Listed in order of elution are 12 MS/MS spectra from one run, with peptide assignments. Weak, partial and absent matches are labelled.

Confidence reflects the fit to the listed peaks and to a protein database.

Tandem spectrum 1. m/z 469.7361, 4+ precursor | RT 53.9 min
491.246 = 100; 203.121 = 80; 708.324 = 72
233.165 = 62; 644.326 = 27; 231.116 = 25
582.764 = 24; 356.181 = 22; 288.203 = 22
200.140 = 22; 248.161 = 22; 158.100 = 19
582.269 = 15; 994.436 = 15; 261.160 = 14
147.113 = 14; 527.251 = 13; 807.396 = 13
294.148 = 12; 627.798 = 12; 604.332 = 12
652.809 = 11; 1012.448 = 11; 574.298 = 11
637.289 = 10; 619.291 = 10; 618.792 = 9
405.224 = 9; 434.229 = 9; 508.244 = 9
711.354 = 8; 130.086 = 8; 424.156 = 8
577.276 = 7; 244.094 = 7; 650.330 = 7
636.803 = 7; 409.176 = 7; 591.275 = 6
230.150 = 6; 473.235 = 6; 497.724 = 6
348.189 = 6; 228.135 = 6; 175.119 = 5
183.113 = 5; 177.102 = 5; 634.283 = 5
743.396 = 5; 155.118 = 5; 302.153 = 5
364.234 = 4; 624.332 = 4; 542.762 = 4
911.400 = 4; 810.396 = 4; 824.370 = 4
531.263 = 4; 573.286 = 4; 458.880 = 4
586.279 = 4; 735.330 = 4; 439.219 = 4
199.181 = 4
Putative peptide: FINGKQHSN(+0.98)GSTIGGETK (weak); alternatively FIN(+0.98)GKQHSNGSTIGGETK (weak)
What each peak is, taking the likeliest candidate: y1-NH3 = 130.09, y1 = 147.11, IGG internal = 228.14, y2-H2O = 230.15, a2 = 233.17, GGE internal = 244.09, y2 = 248.16, b2 = 261.16, y4 = 434.23, y5-H2O = 473.24, y5 = 491.25, b10^2 = 542.76, b17^3 = 577.28, b11^2 = 586.28, y6 = 604.33, b12-H2O^2 = 627.80, b12^2 = 636.80

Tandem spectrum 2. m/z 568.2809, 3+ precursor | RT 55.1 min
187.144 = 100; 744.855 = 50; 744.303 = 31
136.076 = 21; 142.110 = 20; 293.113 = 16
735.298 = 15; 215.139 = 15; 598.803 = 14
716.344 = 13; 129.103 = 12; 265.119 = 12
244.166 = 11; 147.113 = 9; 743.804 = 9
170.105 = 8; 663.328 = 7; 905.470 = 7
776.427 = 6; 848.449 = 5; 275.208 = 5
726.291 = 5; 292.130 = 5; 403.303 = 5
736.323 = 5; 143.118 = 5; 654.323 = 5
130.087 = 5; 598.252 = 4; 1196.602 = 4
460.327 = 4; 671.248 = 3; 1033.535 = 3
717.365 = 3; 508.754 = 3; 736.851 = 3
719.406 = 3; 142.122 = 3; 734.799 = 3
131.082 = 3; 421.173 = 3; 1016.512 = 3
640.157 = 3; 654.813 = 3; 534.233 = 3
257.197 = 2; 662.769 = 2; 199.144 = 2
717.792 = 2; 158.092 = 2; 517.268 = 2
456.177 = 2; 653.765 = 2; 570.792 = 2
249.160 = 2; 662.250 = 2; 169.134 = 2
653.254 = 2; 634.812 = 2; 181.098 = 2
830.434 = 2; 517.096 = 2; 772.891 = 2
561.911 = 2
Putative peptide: TIYEYQESND(+57.02)KKK (very weak); alternatively TIYEYQESNDK(+57.02)KK (very weak); alternatively TIYEYQE(+57.02)SNDKKK (very weak)
What each peak is, taking the likeliest candidate: y1-H2O = 129.10, y1-NH3 = 130.09, imm Y = 136.08, y1 = 147.11, a2 = 187.14, b2 = 215.14, y2-H2O = 257.20, YE-CO internal = 265.12, y2 = 275.21, YQ internal = 292.13, YE internal = 293.11, y3 = 403.30, EYQ internal = 421.17, YEY internal = 456.18, y8-NH3^2 = 508.75, y8^2 = 517.27, y9^2 = 598.80, y10-NH3^2 = 654.81, y11^2 = 744.86, y6 = 776.43, y7 = 905.47, y8-NH3 = 1016.51, y8 = 1033.54, y9 = 1196.60

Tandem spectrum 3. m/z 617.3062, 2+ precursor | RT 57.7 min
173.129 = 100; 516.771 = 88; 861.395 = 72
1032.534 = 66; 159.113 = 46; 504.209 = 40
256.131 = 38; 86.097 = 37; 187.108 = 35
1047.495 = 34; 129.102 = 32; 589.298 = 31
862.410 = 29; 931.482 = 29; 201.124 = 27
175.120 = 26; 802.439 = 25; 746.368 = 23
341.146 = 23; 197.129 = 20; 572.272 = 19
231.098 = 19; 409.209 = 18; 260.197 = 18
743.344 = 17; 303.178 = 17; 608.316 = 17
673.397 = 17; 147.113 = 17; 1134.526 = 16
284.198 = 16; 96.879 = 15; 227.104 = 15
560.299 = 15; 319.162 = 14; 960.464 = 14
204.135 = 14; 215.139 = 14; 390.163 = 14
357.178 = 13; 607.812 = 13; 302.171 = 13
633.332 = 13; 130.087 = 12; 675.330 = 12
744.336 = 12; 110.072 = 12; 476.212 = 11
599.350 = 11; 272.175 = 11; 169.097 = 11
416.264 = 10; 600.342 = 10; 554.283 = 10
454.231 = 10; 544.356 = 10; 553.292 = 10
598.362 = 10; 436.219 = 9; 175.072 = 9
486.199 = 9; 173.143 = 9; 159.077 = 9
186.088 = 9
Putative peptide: VSSVDAN(+0.98)GNEIK (strong)
Chemical formula: C50H84N14O22; Monoisotopic mass: 1232.5885 Da; Explained intensity: 32%; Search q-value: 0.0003; Protein match: Transcription elongation factor SPT5 (SPT5, P27692); Organism: Saccharomyces cerevisiae
What each peak is: imm L/I = 86.10, y1-H2O = 129.10, y1-NH3 = 130.09, y1 = 147.11, a2 = 159.11, b2-H2O = 169.10, b2 = 187.11, b3-H2O = 256.13, y2 = 260.20, NEI internal = 357.18, y5 = 560.30, y6 = 675.33, y7 = 746.37, y8 = 861.40, y9 = 960.46, y10 = 1047.50, y11 = 1134.53

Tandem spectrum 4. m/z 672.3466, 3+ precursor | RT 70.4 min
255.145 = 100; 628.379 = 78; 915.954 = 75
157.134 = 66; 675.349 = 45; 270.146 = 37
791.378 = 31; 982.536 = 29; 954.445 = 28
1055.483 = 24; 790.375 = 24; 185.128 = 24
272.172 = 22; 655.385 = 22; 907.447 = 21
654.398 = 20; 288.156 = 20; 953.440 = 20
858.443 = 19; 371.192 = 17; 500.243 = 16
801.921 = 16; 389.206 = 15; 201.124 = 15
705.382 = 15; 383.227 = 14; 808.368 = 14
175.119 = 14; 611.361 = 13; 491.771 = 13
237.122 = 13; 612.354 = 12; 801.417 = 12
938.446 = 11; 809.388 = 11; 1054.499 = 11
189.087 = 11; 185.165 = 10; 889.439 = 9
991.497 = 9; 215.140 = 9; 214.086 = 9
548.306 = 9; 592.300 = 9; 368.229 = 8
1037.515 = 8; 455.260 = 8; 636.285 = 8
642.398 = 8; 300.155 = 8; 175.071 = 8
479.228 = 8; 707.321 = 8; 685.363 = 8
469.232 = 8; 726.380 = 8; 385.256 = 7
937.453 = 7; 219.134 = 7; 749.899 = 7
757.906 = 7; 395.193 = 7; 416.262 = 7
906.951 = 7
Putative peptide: ALDNSQM(+31.99)IKPSLHSLSNK (weak)
What each peak is: a2 = 157.13, b2 = 185.13, SLS-H2O internal = 270.15, SLS internal = 288.16, b3 = 300.16, y9^2 = 491.77, y5 = 548.31, y11^2 = 612.35, y6 = 685.36, y13^2 = 757.91, y14^2 = 801.42, y14^2+i = 801.92, y15^2 = 858.44, y16-H2O^2 = 906.95, y16-NH3^2 = 907.45, y16^2 = 915.95, y9 = 982.54

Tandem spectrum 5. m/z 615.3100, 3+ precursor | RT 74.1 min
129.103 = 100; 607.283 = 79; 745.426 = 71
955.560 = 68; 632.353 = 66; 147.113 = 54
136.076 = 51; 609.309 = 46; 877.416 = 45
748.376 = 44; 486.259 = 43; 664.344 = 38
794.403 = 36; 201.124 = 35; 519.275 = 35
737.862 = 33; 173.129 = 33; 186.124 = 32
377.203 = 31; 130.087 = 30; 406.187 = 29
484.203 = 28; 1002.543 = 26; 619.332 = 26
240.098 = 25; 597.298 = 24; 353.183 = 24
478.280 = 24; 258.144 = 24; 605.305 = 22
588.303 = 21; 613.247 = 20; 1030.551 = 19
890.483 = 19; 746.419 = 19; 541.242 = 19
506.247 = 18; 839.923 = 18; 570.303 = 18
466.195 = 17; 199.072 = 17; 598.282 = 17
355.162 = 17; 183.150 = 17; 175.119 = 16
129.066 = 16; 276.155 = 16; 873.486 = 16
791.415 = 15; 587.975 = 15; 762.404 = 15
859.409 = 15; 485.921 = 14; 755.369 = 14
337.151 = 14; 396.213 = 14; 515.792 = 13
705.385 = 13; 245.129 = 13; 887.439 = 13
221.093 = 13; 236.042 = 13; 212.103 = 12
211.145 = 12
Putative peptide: QQLM(+15.99)STHEQILIC(+71.04)GR (moderate)
What each peak is: y1 = 175.12, b2-NH3 = 240.10, b3-NH3 = 353.18, y3 = 406.19, y4 = 519.28, b9-H2O^2 = 541.24, y9^2 = 570.30, precursor-H2O^3 = 609.31, y5 = 632.35, y11^2 = 664.34, y12^2 = 737.86, y13-CH4SO^2 = 762.40, y13^2 = 794.40, y8 = 1002.54

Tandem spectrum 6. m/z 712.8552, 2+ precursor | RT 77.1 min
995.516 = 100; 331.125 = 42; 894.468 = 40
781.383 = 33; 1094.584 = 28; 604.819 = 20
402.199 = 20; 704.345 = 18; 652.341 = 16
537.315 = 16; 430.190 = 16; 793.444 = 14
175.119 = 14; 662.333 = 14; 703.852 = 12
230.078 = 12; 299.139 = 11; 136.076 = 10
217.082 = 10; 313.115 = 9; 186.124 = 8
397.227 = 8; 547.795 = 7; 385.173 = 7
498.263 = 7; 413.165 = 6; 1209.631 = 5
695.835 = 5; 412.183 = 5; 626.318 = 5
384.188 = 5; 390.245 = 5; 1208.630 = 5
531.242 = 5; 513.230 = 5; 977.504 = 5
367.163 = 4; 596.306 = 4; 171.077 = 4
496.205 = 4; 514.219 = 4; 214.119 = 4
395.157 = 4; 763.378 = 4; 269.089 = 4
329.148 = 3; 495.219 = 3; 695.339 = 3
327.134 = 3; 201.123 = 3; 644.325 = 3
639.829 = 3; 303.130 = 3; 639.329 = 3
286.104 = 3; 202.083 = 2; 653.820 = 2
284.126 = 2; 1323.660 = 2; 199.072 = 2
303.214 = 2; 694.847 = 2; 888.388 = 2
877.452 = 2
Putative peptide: TN(+0.98)NVTLEDFSKR (very strong)
Chemical formula: C60H97N17O23; Monoisotopic mass: 1423.6943 Da; Explained intensity: 84%; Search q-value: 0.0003; Protein match: 5'-3' exoribonuclease 1 (XRN1, P22147); Organism: Saccharomyces cerevisiae
What each peak is: y1 = 175.12, NV-CO internal = 186.12, b2-H2O = 199.07, VT internal = 201.12, N(+0.98)N-CO internal = 202.08, NV internal = 214.12, b2 = 217.08, N(+0.98)N internal = 230.08, a3 = 303.13, y2 = 303.21, b3-H2O = 313.12, N(+0.98)NV internal = 329.15, b3 = 331.13, y3 = 390.25, a4 = 402.20, b4-H2O = 412.18, b4-NH3 = 413.17, b4 = 430.19, y8^2 = 498.26, b5-H2O = 513.23, b5-NH3 = 514.22, b5 = 531.24, y4 = 537.32, y9^2 = 547.80, y10-NH3^2 = 596.31, y10^2 = 604.82, b6-H2O = 626.32, b6 = 644.33, y5 = 652.34, y11-NH3^2 = 653.82, y11^2 = 662.33, precursor-H2O^2 = 703.85, precursor-NH3^2 = 704.35, y6-H2O = 763.38, y6 = 781.38, b8 = 888.39, y7 = 894.47, y8-H2O = 977.50, y8 = 995.52, y9 = 1094.58, y10 = 1208.63, y10+i = 1209.63, y11 = 1323.66

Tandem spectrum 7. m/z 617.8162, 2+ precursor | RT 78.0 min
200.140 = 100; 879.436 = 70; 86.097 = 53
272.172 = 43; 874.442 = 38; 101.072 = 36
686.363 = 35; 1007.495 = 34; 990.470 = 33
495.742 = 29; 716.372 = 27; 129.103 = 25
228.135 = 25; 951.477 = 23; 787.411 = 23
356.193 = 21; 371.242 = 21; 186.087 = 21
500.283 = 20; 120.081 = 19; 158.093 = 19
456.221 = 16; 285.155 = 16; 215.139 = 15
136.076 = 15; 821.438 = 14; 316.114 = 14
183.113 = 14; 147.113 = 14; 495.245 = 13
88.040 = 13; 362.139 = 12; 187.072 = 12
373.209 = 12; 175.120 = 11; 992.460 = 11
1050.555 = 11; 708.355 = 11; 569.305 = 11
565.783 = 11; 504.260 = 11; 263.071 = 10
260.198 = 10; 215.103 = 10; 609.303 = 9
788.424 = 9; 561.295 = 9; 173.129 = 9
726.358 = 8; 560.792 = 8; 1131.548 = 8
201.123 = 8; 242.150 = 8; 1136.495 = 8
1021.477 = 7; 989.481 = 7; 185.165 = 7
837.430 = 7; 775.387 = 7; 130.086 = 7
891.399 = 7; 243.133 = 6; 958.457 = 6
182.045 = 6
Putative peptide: NLQYFIH(+57.02)DK (weak); alternatively NLQYFIHD(+57.02)K (very weak)
What each peak is, taking the likeliest candidate: imm L/I = 86.10, imm D = 88.04, imm Q = 101.07, imm F = 120.08, y1-H2O = 129.10, y1-NH3 = 130.09, imm Y = 136.08, y1 = 147.11, a2 = 200.14, b2 = 228.14, LQ internal = 242.15, y4^2 = 285.16, b3 = 356.19, y3 = 456.22, y7-H2O^2 = 495.25, y7-NH3^2 = 495.74, y8^2 = 560.79, y8^2+i = 561.30, y4 = 569.31, precursor-NH3^2 = 609.30, y5 = 716.37, y6 = 879.44, y7-H2O = 989.48, y7-NH3 = 990.47, y7 = 1007.50

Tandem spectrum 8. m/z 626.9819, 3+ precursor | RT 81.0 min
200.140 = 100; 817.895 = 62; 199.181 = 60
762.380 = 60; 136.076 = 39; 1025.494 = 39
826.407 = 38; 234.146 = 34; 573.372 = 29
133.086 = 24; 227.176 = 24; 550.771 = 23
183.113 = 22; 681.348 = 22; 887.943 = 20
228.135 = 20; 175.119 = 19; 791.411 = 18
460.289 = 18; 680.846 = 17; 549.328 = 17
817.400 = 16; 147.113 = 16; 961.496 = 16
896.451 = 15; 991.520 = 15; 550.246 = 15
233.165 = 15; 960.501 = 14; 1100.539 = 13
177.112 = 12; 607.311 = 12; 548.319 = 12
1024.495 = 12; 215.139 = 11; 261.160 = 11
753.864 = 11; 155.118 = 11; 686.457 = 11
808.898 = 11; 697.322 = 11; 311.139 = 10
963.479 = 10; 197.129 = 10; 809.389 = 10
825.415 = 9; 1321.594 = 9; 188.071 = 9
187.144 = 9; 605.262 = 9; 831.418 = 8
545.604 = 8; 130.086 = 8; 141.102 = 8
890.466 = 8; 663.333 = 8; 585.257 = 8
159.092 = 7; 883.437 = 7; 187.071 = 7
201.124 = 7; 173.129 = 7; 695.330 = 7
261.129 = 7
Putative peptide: NLQYFIHDK(+57.02)ISNDSK (weak); alternatively NLQYFIHD(+57.02)KISNDSK (very weak)
What each peak is, taking the likeliest candidate: y1-NH3 = 130.09, imm Y = 136.08, y1 = 147.11, IS-CO internal = 173.13, IS-H2O internal = 183.11, a2 = 200.14, IS internal = 201.12, b2 = 228.14, FI-CO internal = 233.17, y2 = 234.15, FI internal = 261.16, YF internal = 311.14, y5 = 550.25, y9^2 = 550.77, y10^2 = 607.31, y6 = 663.33, y11^2 = 680.85, y11^2+i = 681.35, y12-NH3^2 = 753.86, y12^2 = 762.38, y13-H2O^2 = 817.40, y13-NH3^2 = 817.90, y13^2 = 826.41, y7-NH3 = 831.42, y8 = 963.48, y9 = 1100.54

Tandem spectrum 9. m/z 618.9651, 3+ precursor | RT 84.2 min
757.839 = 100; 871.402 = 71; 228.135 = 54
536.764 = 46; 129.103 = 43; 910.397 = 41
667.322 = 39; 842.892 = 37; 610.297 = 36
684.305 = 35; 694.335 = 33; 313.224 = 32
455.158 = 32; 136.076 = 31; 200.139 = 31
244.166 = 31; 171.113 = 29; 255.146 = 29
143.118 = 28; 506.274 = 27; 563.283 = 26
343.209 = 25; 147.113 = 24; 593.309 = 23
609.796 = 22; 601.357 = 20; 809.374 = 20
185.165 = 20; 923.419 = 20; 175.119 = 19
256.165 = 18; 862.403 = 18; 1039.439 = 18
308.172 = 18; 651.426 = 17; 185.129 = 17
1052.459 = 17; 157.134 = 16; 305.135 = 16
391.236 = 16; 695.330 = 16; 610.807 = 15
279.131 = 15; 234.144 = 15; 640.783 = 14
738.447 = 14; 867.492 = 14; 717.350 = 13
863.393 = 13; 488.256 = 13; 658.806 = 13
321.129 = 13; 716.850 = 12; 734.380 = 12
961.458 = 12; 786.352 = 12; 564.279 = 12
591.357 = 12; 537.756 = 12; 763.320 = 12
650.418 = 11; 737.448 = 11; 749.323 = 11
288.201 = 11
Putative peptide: LGGIFSDIEHNHC(+57.02)VEK (very strong)
Chemical formula: C80H123N23O26S; Monoisotopic mass: 1853.8730 Da; Explained intensity: 36%; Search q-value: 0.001; Protein match: 5'-3' exoribonuclease 1 (XRN1, P22147); Organism: Saccharomyces cerevisiae
What each peak is: y1-H2O = 129.10, a2 = 143.12, y1 = 147.11, b2 = 171.11, a3 = 200.14, b3 = 228.14, y10^2 = 640.78, y11^2 = 684.31, y12-NH3^2 = 749.32, y12^2 = 757.84, y6 = 786.35, y14^2 = 842.89, y15-H2O^2 = 862.40, y15^2 = 871.40, y7 = 923.42, y8 = 1052.46

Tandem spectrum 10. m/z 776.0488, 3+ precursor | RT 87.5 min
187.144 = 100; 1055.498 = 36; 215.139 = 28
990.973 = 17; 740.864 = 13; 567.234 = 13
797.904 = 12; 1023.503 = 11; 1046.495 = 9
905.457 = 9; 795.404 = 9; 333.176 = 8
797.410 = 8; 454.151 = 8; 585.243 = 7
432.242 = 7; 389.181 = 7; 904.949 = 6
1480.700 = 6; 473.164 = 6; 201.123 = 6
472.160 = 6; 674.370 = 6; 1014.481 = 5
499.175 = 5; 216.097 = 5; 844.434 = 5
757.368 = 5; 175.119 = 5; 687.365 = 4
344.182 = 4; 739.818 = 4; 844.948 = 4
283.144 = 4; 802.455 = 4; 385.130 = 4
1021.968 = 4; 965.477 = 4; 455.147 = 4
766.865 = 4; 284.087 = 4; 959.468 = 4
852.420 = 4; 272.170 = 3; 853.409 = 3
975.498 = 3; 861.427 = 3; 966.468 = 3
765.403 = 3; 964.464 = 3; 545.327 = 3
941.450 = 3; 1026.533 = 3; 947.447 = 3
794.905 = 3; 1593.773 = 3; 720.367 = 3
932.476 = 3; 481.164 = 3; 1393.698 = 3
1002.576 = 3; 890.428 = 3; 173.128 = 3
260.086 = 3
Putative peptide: TIEGDSQLSDEM(+15.99)SIKEIVGEK via the M+2 peak (very strong)
Chemical formula: C96H162N24O40S; Monoisotopic mass: 2323.1101 Da; Explained intensity: 63%; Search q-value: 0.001; Protein match: Clustered mitochondria protein 1 (CLU1, Q03690); Organism: Saccharomyces cerevisiae
What each peak is: LS-CO internal = 173.13, a2 = 187.14, LS internal = 201.12, b2 = 215.14, SQ internal = 216.10, GDS internal = 260.09, y3 = 333.18, b3 = 344.18, y4 = 432.24, y5 = 545.33, b6-H2O = 585.24, y6 = 674.37, y13^2 = 740.86, y14-CH4SO^2 = 765.40, y14^2 = 797.41, y7 = 802.46, y15-H2O^2 = 852.42, y15^2 = 861.43, y16^2 = 904.95, y16^2+i = 905.46, y18^2 = 990.97, y9 = 1002.58, y19-H2O^2 = 1046.50, y19^2 = 1055.50, y12 = 1393.70, y13 = 1480.70, y14 = 1593.77

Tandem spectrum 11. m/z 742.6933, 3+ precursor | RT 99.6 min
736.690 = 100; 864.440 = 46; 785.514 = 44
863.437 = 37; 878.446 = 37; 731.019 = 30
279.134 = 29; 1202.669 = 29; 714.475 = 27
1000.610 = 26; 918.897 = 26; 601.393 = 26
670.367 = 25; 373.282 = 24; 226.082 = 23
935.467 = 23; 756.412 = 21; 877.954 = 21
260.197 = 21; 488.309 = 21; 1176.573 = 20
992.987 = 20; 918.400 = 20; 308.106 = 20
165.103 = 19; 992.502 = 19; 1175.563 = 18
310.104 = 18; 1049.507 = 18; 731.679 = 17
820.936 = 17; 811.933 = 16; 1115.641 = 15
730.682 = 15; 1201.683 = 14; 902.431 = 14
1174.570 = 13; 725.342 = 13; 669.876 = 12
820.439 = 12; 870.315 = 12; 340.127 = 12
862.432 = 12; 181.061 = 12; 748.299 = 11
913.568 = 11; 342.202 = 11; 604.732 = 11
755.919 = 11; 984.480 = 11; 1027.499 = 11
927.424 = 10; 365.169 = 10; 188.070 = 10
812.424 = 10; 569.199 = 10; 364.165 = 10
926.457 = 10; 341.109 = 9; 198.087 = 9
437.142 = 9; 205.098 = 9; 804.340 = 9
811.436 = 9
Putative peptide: QNNNDETAHSN(+0.98)SQALLDLLK (weak); alternatively QNNN(+0.98)DETAHSNSQALLDLLK (very weak); alternatively QNN(+0.98)NDETAHSNSQALLDLLK (very weak); alternatively Q(+0.98)NNNDETAHSNSQALLDLLK (very weak)
Protein match: m7GpppN-mRNA hydrolase (DCP2, P53550); Organism: Saccharomyces cerevisiae
What each peak is, taking the likeliest candidate: b2-NH3 = 226.08, y2 = 260.20, b3-NH3 = 340.13, LLD internal = 342.20, y3 = 373.28, y4 = 488.31, b5-NH3 = 569.20, y5 = 601.39, b11-H2O^2 = 604.73, y12^2 = 670.37, y6 = 714.48, precursor-H2O^3 = 736.69, b14-NH3^2 = 748.30, y14^2 = 756.41, y7 = 785.51, b15-H2O^2 = 804.34, y15-H2O^2 = 811.93, y15-NH3^2 = 812.42, y15^2 = 820.94, b8-NH3 = 870.32, y16^2 = 878.45, y8 = 913.57, b17-H2O^2 = 918.40, b17-NH3^2 = 918.90, y17-H2O^2 = 926.46, y17^2 = 935.47, y18^2 = 992.50, y9 = 1000.61, y19^2 = 1049.51, y10 = 1115.64, y11 = 1202.67

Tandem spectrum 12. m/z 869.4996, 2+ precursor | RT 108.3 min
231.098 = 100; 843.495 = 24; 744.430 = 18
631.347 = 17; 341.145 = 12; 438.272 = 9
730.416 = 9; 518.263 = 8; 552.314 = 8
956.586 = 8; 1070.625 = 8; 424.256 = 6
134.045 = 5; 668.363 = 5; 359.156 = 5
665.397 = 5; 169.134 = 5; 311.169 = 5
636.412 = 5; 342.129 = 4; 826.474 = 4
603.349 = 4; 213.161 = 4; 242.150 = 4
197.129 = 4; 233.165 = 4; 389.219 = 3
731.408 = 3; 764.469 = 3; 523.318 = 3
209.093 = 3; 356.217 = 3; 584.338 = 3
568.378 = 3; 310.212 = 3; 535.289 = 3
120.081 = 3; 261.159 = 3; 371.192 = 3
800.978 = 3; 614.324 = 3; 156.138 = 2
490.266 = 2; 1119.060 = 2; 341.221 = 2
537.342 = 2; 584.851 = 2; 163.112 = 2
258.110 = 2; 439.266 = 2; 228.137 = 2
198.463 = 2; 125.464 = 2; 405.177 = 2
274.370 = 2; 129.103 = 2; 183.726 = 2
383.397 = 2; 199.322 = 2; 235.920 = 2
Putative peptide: IFQELLVINPVLQPD (strong)
Chemical formula: C82H132N18O23; Monoisotopic mass: 1736.9713 Da; Explained intensity: 79%; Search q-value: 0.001; Protein match: RNA polymerase-associated protein CTR9 (CTR9, P89105); Organism: Saccharomyces cerevisiae
What each peak is: imm F = 120.08, y1 = 134.05, PV-CO internal = 169.13, PV internal = 197.13, LV internal = 213.16, IN internal = 228.14, y2 = 231.10, a2 = 233.17, LQ internal = 242.15, QE internal = 258.11, b2 = 261.16, PVL internal = 310.21, NPV internal = 311.17, y3-H2O = 341.15, VLQ internal = 341.22, y3-NH3 = 342.13, ELL internal = 356.22, y3 = 359.16, QEL internal = 371.19, b3 = 389.22, FQE internal = 405.18, VINP internal = 424.26, PVLQ internal = 438.27, a4 = 490.27, b4 = 518.26, a5 = 603.35, b5-NH3 = 614.32, b5 = 631.35, y6 = 668.36, b6 = 744.43, b7-NH3 = 826.47, b7 = 843.50, b8 = 956.59, b9 = 1070.63

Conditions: Derived from Saccharomyces cerevisiae. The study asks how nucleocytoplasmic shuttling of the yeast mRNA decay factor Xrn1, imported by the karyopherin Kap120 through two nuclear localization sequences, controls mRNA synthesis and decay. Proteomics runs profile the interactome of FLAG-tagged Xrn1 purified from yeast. The peptides come from proteins digested with trypsin. How were the spectra acquired? On Q Exactive, using HCD.